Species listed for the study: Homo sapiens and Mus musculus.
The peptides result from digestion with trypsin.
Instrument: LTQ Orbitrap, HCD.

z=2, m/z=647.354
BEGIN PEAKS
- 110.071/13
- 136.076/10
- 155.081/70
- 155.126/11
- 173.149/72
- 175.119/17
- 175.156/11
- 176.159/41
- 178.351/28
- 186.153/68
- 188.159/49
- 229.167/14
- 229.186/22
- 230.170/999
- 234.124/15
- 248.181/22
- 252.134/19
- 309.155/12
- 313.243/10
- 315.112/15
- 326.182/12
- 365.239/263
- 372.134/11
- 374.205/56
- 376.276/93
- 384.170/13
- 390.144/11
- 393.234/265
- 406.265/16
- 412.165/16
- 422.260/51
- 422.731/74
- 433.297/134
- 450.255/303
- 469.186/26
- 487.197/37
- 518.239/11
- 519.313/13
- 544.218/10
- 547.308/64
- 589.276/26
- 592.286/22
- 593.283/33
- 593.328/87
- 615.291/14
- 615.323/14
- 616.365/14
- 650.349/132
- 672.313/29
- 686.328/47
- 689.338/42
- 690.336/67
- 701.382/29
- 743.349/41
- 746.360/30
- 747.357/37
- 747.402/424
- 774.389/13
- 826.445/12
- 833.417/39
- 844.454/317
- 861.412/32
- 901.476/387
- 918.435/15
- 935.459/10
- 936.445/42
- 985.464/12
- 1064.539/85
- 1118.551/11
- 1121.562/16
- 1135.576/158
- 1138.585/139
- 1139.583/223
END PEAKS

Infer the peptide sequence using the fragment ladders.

Neutral mass 1292.693 Da (precursor m/z 647.354, 2+).

y ladder as read from the C-terminus, with water plus a proton (19.018) as the base:
y1 376.276: +357.258 = K(+229.16)
y2 433.297: +57.021 = G
y3 593.328: +160.031 = C(+57.02)
y4 650.349: +57.021 = G
y5 747.402: +97.053 = P
y6 844.454: +97.052 = P
y7 901.476: +57.022 = G
Step from the last y ion to MH+: 392.22 = Y with the terminal +229.16

From the N-terminus, the b series, with one proton (1.007) as its origin:
b1 393.234: +392.227 = Y with the terminal +229.16
b2 450.255: +57.021 = G
b3 547.308: +97.053 = P
b5 701.382: +154.074 = a gap (could be G + P, in either order)
b6 861.412: +160.030 = C(+57.02)
b7 918.435: +57.023 = G
Between the last b ion and the whole peptide (MH+ - H2O): 357.26 = K(+229.16)

Peptide match (+229.16)-YGPPGC(+57.02)GK(+229.16); calc. mass 1292.695 Da.

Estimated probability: 99%
Peak assignments:
Y immonium: 136.076
internal GP: 155.081
cleaved tag: 230.170
internal GPP: 252.134
internal GPPG: 309.155
internal PGC(+57.02): 315.112
a1: 365.239
internal PGC(+57.02)G: 372.134
y5 2+: 374.205
y1: 376.276
b1: 393.234
internal PPGC(+57.02): 412.165
a2: 422.260
y6 2+: 422.731
y2: 433.297
b2: 450.255
internal PPGC(+57.02)G: 469.186
a3: 519.313
b3: 547.308
y3: 593.328
y4: 650.349
b5: 701.382
y5: 747.402
a6: 833.417
y6: 844.454
b6: 861.412
y7: 901.476
b7: 918.435